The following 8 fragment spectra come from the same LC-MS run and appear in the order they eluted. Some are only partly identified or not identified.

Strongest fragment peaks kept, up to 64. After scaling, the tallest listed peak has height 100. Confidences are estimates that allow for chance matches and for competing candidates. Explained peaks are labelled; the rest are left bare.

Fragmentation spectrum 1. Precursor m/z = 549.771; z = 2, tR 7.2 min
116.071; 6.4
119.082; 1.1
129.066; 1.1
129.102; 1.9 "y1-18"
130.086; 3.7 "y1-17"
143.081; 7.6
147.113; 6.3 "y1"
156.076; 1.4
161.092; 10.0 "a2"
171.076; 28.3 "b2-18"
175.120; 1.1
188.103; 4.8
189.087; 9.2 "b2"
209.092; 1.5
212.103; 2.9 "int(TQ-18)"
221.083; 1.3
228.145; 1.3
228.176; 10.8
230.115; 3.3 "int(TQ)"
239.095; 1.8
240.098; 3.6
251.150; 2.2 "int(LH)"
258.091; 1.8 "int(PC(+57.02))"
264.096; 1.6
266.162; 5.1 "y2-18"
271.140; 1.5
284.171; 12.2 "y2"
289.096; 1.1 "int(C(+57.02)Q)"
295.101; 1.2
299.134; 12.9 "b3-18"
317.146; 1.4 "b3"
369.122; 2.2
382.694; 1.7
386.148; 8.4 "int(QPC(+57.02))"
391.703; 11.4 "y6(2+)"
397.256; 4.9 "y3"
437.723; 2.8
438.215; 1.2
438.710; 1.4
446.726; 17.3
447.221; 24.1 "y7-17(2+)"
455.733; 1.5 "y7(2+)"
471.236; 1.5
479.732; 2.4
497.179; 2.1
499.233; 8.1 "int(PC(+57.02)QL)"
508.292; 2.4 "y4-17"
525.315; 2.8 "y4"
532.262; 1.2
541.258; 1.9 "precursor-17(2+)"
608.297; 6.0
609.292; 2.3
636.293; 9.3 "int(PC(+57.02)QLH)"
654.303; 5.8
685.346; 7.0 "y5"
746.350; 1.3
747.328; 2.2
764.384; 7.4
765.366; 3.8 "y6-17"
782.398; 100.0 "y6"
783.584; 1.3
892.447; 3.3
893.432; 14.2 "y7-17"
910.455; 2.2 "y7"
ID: STQPC(+57.02)QLHK [0.99]
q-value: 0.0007 | Protein match: NPC intracellular cholesterol transporter 2 (NPC2, F7CIW5)

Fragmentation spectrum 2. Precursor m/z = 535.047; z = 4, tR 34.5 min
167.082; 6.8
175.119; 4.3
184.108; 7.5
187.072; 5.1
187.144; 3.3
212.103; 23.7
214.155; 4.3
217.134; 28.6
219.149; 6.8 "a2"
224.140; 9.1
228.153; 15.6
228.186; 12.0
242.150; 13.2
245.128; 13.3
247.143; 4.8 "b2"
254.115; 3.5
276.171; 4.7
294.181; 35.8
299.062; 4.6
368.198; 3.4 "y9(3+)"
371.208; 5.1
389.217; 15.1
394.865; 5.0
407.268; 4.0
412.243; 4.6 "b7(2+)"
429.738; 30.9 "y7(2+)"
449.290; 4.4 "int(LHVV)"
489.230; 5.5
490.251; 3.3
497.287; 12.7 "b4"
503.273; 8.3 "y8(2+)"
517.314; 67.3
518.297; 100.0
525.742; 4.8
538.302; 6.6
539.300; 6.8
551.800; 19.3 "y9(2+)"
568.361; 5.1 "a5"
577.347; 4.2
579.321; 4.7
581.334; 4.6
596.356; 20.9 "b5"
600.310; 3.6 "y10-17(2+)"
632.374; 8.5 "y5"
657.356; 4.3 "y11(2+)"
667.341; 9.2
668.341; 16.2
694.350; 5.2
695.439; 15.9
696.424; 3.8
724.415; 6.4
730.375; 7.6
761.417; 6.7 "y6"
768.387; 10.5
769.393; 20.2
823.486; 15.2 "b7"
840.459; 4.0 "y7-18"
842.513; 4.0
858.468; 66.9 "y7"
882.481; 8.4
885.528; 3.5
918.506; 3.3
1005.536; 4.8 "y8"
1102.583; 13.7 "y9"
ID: VFLHVVQPNPFPEDTLRK isolated at M+1 [0.99]
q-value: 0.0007 | Protein match: Prominin 1 (PROM1, A0A9L0TQC0)

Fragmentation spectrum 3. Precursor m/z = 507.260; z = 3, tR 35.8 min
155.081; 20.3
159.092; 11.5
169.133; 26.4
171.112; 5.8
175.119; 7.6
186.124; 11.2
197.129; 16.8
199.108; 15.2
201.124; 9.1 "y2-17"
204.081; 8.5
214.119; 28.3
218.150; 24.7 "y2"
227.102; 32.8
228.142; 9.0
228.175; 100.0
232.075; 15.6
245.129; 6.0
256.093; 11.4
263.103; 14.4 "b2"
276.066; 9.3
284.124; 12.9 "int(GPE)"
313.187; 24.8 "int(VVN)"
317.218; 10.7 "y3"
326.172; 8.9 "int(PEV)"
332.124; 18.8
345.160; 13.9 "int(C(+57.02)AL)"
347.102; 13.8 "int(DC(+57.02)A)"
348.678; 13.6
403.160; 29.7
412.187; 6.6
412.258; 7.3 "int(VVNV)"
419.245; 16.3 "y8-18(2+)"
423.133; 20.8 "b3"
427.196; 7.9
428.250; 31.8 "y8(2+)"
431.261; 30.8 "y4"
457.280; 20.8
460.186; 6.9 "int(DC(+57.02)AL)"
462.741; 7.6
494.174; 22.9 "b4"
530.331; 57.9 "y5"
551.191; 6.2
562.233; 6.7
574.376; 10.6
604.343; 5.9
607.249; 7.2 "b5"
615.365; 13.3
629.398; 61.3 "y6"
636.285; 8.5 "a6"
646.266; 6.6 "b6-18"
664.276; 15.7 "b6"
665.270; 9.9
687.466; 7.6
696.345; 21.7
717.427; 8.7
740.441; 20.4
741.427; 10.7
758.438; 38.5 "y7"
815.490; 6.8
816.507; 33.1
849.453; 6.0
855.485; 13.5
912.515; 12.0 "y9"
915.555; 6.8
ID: FDC(+57.02)ALGPEVVNVAK isolated at M+1 [0.99]
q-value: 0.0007 | Protein match: Polymeric immunoglobulin receptor (PIGR, A0A9L0T780)

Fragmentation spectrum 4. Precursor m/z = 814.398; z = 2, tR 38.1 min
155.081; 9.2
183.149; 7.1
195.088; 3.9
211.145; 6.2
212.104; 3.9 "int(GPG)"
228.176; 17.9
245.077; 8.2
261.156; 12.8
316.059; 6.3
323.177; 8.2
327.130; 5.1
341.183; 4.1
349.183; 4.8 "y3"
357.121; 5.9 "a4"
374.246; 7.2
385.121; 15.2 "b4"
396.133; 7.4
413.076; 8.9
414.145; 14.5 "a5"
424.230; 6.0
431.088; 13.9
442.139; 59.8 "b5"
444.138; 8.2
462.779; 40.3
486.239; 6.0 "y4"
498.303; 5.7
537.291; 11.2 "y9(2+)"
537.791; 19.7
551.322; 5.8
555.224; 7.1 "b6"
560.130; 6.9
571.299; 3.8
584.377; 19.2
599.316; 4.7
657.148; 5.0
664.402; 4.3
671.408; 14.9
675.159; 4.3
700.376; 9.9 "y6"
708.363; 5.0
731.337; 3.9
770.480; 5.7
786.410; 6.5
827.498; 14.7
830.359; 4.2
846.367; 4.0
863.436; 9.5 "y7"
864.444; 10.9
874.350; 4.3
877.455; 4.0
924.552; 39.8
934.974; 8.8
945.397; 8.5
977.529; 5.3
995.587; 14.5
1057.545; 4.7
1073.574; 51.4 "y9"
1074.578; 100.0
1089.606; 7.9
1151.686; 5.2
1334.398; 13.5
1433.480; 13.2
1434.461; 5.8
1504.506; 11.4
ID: C(+39.99)SGPGLPLYTLHSSR [0.70]

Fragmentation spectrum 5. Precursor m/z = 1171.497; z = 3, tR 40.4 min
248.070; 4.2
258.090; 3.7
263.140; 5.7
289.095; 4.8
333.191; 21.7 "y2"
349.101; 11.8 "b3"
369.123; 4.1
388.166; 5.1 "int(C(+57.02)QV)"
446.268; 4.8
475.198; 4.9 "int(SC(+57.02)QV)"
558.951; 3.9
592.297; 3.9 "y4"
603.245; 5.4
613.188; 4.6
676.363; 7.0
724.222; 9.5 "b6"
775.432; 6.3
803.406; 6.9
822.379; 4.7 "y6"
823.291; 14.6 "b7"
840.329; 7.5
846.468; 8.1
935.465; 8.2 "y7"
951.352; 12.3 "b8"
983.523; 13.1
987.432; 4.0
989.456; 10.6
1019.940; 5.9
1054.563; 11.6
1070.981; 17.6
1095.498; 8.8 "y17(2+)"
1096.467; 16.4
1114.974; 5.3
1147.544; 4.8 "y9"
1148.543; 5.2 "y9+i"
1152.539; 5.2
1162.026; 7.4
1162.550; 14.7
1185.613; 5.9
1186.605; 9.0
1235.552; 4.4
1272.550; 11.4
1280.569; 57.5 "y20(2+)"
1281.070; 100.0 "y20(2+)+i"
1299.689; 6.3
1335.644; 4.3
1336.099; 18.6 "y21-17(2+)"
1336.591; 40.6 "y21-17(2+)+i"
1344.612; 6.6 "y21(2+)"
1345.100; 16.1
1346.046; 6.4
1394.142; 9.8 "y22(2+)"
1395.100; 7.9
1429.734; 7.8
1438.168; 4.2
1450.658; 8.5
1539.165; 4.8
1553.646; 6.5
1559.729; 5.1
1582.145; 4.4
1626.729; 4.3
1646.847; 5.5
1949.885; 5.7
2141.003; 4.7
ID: MGC(+57.02)SC(+57.02)QVQPC(+57.02)IGC(+57.02)WRPC(+57.02)PEPDLTEC(+57.02)VWK isolated at M+2 [0.90]
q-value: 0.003 | Protein match: NTR domain-containing protein (A0A3Q2H1I2)

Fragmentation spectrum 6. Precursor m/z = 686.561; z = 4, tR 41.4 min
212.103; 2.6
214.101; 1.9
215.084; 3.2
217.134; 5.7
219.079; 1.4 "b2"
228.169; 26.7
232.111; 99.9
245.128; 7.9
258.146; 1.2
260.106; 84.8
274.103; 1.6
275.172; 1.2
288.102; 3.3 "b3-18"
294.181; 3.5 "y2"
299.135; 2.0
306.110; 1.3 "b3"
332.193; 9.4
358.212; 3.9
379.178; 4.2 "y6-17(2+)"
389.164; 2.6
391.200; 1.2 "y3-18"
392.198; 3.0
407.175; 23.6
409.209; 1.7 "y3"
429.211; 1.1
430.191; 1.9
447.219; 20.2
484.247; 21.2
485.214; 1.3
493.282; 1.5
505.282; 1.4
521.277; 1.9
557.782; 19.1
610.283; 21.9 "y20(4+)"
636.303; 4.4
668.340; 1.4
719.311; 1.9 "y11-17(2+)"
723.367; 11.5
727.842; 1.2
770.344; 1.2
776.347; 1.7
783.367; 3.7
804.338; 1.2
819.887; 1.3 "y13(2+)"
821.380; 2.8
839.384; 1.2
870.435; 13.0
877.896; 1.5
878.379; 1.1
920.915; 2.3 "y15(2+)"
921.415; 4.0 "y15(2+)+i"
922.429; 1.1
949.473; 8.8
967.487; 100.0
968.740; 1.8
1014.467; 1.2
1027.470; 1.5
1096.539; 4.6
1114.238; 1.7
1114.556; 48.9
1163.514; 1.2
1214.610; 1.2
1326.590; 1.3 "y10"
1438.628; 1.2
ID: MSSIPNSWSDAIQNWHDEVHDFK [0.90]
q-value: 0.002

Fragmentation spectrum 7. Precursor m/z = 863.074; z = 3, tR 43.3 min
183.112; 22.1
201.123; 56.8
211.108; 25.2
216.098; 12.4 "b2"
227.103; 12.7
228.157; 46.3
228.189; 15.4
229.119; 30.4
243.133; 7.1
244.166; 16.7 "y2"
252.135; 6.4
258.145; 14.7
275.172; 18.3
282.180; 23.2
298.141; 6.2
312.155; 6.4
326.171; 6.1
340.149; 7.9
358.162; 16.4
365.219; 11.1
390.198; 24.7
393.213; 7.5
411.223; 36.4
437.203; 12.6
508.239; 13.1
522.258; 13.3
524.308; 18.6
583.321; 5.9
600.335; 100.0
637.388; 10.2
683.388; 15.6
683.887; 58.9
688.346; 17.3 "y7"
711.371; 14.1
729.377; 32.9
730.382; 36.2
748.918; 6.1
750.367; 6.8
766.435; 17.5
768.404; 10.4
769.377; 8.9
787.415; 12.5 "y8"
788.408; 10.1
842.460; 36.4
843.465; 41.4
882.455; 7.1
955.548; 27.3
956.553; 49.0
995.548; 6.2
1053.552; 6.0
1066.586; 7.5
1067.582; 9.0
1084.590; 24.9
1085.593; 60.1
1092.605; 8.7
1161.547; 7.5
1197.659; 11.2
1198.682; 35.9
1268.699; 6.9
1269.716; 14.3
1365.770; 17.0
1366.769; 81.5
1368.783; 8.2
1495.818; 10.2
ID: SQMESMLVNGYALNC(+57.02)VVGAQGMPK isolated at M+3 [0.35] or SQMESMLVN(+0.98)GYALNC(+57.02)VVGAQGMPK isolated at M+2 [0.10] or SQMESMLVNGYALN(+0.98)C(+57.02)VVGAQGMPK isolated at M+2 [0.05]

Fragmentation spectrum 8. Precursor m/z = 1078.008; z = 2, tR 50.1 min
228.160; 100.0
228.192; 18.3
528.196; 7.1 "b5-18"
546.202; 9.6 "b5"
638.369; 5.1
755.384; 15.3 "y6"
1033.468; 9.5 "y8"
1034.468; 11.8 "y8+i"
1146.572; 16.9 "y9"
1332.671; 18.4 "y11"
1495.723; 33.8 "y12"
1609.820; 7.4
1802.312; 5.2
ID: TEEDAIYSVIYDGYNVFR isolated at M+1 [0.90]
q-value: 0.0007 | Protein match: Lipocalin/cytosolic fatty-acid binding domain-containing protein (LOC100053653, A0A5F5PJ61)

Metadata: In terms of species, the sample is from Equus caballus. Cleavage enzyme: trypsin. Instrument: Q Exactive HF; fragmentation: HCD.